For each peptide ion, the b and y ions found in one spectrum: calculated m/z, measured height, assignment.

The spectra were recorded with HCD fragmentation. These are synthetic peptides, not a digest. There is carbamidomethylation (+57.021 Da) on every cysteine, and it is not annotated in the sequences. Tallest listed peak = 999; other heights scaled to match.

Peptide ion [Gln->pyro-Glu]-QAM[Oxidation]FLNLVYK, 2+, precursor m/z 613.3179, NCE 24
m/z 147.113 int 170 assignment y1
m/z 310.176 int 470 assignment y2
m/z 330.112 int 999 assignment b3
m/z 409.245 int 180 assignment y3
m/z 448.766 int 10 assignment y7²⁺
m/z 477.180 int 440 assignment b4
m/z 522.283 int 150 assignment y8²⁺
m/z 522.329 int 80 assignment y4
m/z 557.802 int 10 assignment y9²⁺
m/z 590.264 int 210 assignment b5
m/z 636.372 int 669 assignment y5
m/z 704.307 int 80 assignment b6
m/z 749.456 int 420 assignment y6
m/z 817.391 int 300 assignment b7
m/z 896.524 int 460 assignment y7
m/z 916.460 int 90 assignment b8
m/z 1079.523 int 10 assignment b9

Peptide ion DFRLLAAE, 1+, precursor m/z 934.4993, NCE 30
m/z 263.103 int 40 assignment b2
m/z 419.204 int 140 assignment b3
m/z 532.288 int 40 assignment b4
m/z 645.372 int 50 assignment b5
m/z 672.404 int 50 assignment y6
m/z 716.409 int 50 assignment b6
m/z 787.446 int 100 assignment b7
m/z 819.472 int 999 assignment y7

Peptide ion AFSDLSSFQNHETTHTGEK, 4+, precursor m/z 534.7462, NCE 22
m/z 219.113 int 414 assignment b2
m/z 306.145 int 53 assignment b3
m/z 421.172 int 32 assignment b4
m/z 476.888 int 32 assignment y12³⁺
m/z 505.899 int 64 assignment y13³⁺
m/z 534.910 int 510 assignment y14³⁺
m/z 572.604 int 298 assignment y15³⁺
m/z 577.265 int 53 assignment y10²⁺
m/z 610.947 int 106 assignment y16³⁺
m/z 639.957 int 999 assignment y17³⁺
m/z 641.295 int 64 assignment y11²⁺
m/z 688.980 int 64 assignment y18³⁺
m/z 714.829 int 191 assignment y12²⁺
m/z 758.345 int 436 assignment y13²⁺
m/z 801.861 int 924 assignment y14²⁺
m/z 858.403 int 425 assignment y15²⁺
m/z 915.916 int 64 assignment y16²⁺

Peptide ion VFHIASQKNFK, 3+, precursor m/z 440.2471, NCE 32
m/z 147.113 int 380 assignment y1
m/z 247.144 int 420 assignment b2
m/z 294.181 int 370 assignment y2
m/z 376.208 int 130 assignment y6²⁺
m/z 384.203 int 629 assignment b3
m/z 392.211 int 40 assignment b7²⁺
m/z 408.224 int 569 assignment y3
m/z 411.727 int 170 assignment y7²⁺
m/z 468.269 int 260 assignment y8²⁺
m/z 497.287 int 130 assignment b4
m/z 513.280 int 110 assignment b9²⁺
m/z 536.319 int 390 assignment y4
m/z 568.324 int 150 assignment b5
m/z 610.333 int 190 assignment y10²⁺
m/z 655.356 int 60 assignment b6
m/z 664.378 int 70 assignment y5
m/z 751.410 int 430 assignment y6
m/z 822.447 int 999 assignment y7
m/z 935.531 int 529 assignment y8

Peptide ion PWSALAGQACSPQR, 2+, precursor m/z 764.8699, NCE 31
m/z 175.119 int 60 assignment y1
m/z 284.139 int 509 assignment b2
m/z 371.171 int 260 assignment b3
m/z 400.230 int 120 assignment y3
m/z 442.208 int 290 assignment b4
m/z 487.262 int 90 assignment y4
m/z 555.293 int 140 assignment b5
m/z 579.788 int 10 assignment y11²⁺
m/z 626.330 int 100 assignment b6
m/z 647.293 int 120 assignment y5
m/z 716.344 int 20 assignment y13²⁺
m/z 718.330 int 200 assignment y6
m/z 811.410 int 10 assignment b8
m/z 846.389 int 140 assignment y7
m/z 903.410 int 959 assignment y8
m/z 974.447 int 999 assignment y9
m/z 1042.477 int 10 assignment b10
m/z 1087.531 int 440 assignment y10
m/z 1129.510 int 10 assignment b11
m/z 1158.568 int 290 assignment y11
m/z 1245.600 int 879 assignment y12
m/z 1431.680 int 90 assignment y13

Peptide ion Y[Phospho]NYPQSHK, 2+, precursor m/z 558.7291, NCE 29
m/z 147.113 int 30 assignment y1
m/z 284.172 int 30 assignment y2
m/z 358.080 int 639 assignment b2
m/z 371.204 int 70 assignment y3
m/z 380.193 int 30 assignment y6²⁺
m/z 437.214 int 40 assignment y7²⁺
m/z 499.262 int 60 assignment y4
m/z 521.143 int 180 assignment b3
m/z 596.315 int 999 assignment y5
m/z 759.378 int 300 assignment y6

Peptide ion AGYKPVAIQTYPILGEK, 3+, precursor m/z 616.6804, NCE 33
m/z 129.066 int 40 assignment b2
m/z 147.113 int 80 assignment y1
m/z 276.155 int 20 assignment y2
m/z 292.129 int 30 assignment b3
m/z 328.703 int 160 assignment y6²⁺
m/z 333.177 int 200 assignment y3
m/z 344.195 int 40 assignment b7²⁺
m/z 400.737 int 50 assignment b8²⁺
m/z 410.234 int 40 assignment y7²⁺
m/z 420.224 int 50 assignment b4
m/z 446.261 int 290 assignment y4
m/z 464.766 int 20 assignment b9²⁺
m/z 515.290 int 50 assignment b10²⁺
m/z 616.345 int 180 assignment b6
m/z 656.398 int 999 assignment y6
m/z 687.382 int 959 assignment b7
m/z 800.466 int 400 assignment b8
m/z 819.461 int 220 assignment y7
m/z 920.509 int 320 assignment y8
m/z 928.525 int 40 assignment b9
m/z 1029.573 int 40 assignment b10
m/z 1048.567 int 70 assignment y9

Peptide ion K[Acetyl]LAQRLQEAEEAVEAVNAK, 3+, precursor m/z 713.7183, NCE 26
m/z 147.113 int 60 assignment y1
m/z 218.150 int 30 assignment y2
m/z 242.150 int 30 assignment b4²⁺
m/z 284.197 int 230 assignment b2
m/z 320.200 int 20 assignment b5²⁺
m/z 332.193 int 160 assignment y3
m/z 355.234 int 120 assignment b3
m/z 365.708 int 30 assignment y7²⁺
m/z 376.742 int 20 assignment b6²⁺
m/z 431.261 int 100 assignment y4
m/z 440.772 int 210 assignment b7²⁺
m/z 502.298 int 240 assignment y5
m/z 505.293 int 529 assignment b8²⁺
m/z 530.269 int 20 assignment y10²⁺
m/z 540.812 int 400 assignment b9²⁺
m/z 605.333 int 539 assignment b10²⁺
m/z 631.341 int 569 assignment y6
m/z 639.394 int 20 assignment b5
m/z 669.854 int 679 assignment b11²⁺
m/z 705.373 int 470 assignment b12²⁺
m/z 730.409 int 529 assignment y7
m/z 752.478 int 90 assignment b6
m/z 754.907 int 100 assignment b13²⁺
m/z 801.446 int 509 assignment y8
m/z 819.428 int 140 assignment b14²⁺
m/z 828.931 int 50 assignment y15²⁺
m/z 854.947 int 30 assignment b15²⁺
m/z 880.536 int 190 assignment b7
m/z 892.961 int 100 assignment y16²⁺
m/z 904.481 int 30 assignment b16²⁺
m/z 928.479 int 999 assignment y17²⁺
m/z 930.489 int 370 assignment y9
m/z 985.021 int 180 assignment y18²⁺
m/z 1009.579 int 140 assignment b8
m/z 1059.532 int 250 assignment y10
m/z 1080.616 int 190 assignment b9
m/z 1130.569 int 140 assignment y11
m/z 1209.659 int 130 assignment b10
m/z 1259.611 int 70 assignment y12
m/z 1338.701 int 30 assignment b11
m/z 1409.738 int 70 assignment b12

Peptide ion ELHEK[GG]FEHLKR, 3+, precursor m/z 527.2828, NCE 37
m/z 175.119 int 889 assignment y1
m/z 277.182 int 450 assignment y4²⁺
m/z 303.214 int 539 assignment y2
m/z 380.193 int 300 assignment b3
m/z 415.238 int 90 assignment y6²⁺
m/z 416.298 int 999 assignment y3
m/z 509.235 int 80 assignment b4
m/z 536.307 int 260 assignment y7²⁺
m/z 553.357 int 779 assignment y4
m/z 600.828 int 440 assignment y8²⁺
m/z 669.357 int 579 assignment y9²⁺
m/z 682.399 int 360 assignment y5
m/z 751.373 int 90 assignment b5
m/z 829.468 int 420 assignment y6
m/z 1071.606 int 120 assignment y7
m/z 1200.648 int 90 assignment y8